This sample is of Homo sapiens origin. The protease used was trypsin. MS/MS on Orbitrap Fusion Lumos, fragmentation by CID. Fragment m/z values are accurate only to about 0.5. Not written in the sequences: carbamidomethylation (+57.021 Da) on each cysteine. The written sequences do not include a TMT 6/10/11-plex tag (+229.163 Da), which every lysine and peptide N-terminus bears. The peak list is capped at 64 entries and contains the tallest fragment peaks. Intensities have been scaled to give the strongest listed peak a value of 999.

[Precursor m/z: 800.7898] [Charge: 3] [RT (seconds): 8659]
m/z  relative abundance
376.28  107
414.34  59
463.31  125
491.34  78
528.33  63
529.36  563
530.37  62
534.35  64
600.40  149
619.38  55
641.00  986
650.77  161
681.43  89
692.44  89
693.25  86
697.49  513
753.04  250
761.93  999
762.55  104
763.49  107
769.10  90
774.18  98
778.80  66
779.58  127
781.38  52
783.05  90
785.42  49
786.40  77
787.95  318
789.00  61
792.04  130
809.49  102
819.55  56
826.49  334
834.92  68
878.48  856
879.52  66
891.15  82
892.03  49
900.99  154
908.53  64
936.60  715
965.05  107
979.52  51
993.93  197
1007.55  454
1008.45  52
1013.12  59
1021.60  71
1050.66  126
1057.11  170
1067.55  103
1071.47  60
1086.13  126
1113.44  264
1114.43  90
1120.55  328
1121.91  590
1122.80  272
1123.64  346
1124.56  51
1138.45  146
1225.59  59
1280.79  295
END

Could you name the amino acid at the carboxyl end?
Arginine, i.e. R.

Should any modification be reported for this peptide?
The answer is no.

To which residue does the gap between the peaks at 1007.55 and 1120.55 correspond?
The observed gap, 113.00, agrees with the residue mass of leucine or isoleucine (L/I), 113.08.

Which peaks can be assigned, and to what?
600.40 y5; 826.49 y7 +PE; 1280.79 y9 +PK; 641.00 y9²⁺; 697.49 y10²⁺ +L; 761.93 y11²⁺ +E; 819.55 y12²⁺ +D; 936.60 y14²⁺ +YA; 993.93 y15²⁺ +D; 1050.66 y16²⁺ +L; 414.34 b2 +AL; 529.36 b3 +D; 692.44 b4 +Y; 763.49 b5 +A; 878.48 b6 +D; 1007.55 b7 +E; 1120.55 b8 +L; 787.95 b10²⁺ +PK; 900.99 b12²⁺ +PE; 965.05 b13²⁺ +Q; 1021.60 b14²⁺ +L; 1057.11 b15²⁺ +A; 1113.44 b16²⁺ +I; 809.49 y7-NH3; 753.04 y11-H2O²⁺; 979.52 a7; 530.37 b3 13C; 879.52 b6 13C; 1008.45 b7 13C

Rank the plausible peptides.
ALDYADELPKPEQLAIR
Chance of being right: 0.99